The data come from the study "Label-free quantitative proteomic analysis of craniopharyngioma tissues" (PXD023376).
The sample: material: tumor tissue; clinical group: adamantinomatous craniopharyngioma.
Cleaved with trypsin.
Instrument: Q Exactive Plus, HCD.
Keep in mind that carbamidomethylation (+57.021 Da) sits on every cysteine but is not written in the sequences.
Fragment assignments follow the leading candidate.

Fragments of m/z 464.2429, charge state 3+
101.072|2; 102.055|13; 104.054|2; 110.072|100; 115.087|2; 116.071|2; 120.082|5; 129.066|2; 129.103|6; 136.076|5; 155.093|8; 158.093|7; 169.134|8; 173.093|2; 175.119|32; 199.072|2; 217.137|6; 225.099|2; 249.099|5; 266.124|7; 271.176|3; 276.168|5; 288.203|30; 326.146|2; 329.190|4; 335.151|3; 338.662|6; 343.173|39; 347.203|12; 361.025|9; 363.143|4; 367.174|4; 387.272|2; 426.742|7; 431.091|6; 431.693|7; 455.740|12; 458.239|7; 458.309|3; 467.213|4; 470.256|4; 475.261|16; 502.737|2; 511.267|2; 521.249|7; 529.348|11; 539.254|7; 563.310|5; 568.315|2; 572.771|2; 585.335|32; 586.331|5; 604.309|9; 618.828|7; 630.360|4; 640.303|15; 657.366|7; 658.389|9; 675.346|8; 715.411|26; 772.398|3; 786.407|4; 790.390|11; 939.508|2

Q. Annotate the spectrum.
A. 175.12: y1; 288.20: y2; 387.27: y3; 458.31: y4; 529.35: y5; 658.39: y6; 715.41: y7; 426.74: y8 2+; 939.51: y9; 470.26: y9 2+; 563.31: y11 2+; 266.12: b2; 539.25: b5; 338.66: b6 2+; 367.17: b7 2+; 431.69: b8 2+; 467.21: b9 2+; 502.74: b10 2+; 158.09: y1-NH3; 271.18: y2-NH3; 511.27: y10-NH3 2+; 618.83: y12-NH3 2+; 249.10: b2-NH3; 335.15: b3-H2O; 521.25: b5-H2O; 458.24: parent-H2O 3+; 225.10: internal-SH; 101.07: imm. Q; 102.06: imm. E; 110.07: imm. H

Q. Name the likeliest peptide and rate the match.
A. HQSVSHGEAAVIR
Estimated confidence: very high